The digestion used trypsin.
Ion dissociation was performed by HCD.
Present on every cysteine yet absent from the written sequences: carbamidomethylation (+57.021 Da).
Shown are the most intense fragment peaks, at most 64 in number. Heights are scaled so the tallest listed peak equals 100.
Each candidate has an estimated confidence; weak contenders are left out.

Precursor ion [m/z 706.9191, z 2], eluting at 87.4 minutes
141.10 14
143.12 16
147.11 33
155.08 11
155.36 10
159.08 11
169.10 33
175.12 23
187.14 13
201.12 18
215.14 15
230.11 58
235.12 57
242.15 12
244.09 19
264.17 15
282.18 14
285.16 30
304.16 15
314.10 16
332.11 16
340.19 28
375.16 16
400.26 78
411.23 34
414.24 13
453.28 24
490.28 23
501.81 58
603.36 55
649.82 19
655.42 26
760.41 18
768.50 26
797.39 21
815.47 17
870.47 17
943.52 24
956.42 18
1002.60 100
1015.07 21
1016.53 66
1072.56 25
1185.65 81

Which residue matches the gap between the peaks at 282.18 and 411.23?
Observed 129.05, residue mass 129.04, matched to glutamate (E).

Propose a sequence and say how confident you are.
APLEPHIAALPGVK
Probability correct: 99%

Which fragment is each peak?
| m/z | ion |
|---|---|
| 147.11 | y1 +K |
| 400.26 | y4 +PGV |
| 655.42 | y7 +AAL |
| 768.50 | y8 +I |
| 453.28 | y9++ +H |
| 501.81 | y10++ +P |
| 169.10 | b2 +AP |
| 282.18 | b3 +L |
| 411.23 | b4 +E |
| 264.17 | b3-H2O |
| 141.10 | a2 |
| 340.19 | int(PLE) |
| 490.28 | int(PHIAA) |
| 603.36 | int(PHIAAL) |

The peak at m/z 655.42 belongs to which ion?
That's y7 at m/z 655.42, in other words the last 7 residues (AALPGVK), charge 1+.